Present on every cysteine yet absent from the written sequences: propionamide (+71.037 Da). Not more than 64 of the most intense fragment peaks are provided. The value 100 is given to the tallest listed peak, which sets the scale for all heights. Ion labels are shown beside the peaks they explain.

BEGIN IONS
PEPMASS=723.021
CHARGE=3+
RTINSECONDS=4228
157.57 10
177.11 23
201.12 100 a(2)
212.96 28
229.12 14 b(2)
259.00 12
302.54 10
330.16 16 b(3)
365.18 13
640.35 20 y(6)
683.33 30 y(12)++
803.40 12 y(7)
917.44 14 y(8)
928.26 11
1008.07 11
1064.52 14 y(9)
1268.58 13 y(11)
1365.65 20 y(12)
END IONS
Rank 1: DITGTLSNPGFFNYGVEAHK
How sure: fairly high
Other contenders: -
Modifications: none
Theoretical neutral mass: 2166.0382 Da
Bond coverage: 8 of 19
Residues whose order the peaks leave open: D1-I2, G4-N8, G10-F11, G15-K20

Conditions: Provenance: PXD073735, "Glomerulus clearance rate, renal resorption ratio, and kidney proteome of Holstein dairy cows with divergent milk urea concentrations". Species: Bos taurus. Conditions of this sample: strain: German Holstein; material: kidney cortex and medulla; medium: total mixed ration, 15% crude protein. Digestion was done with trypsin. MS instrument: Q Exactive HF.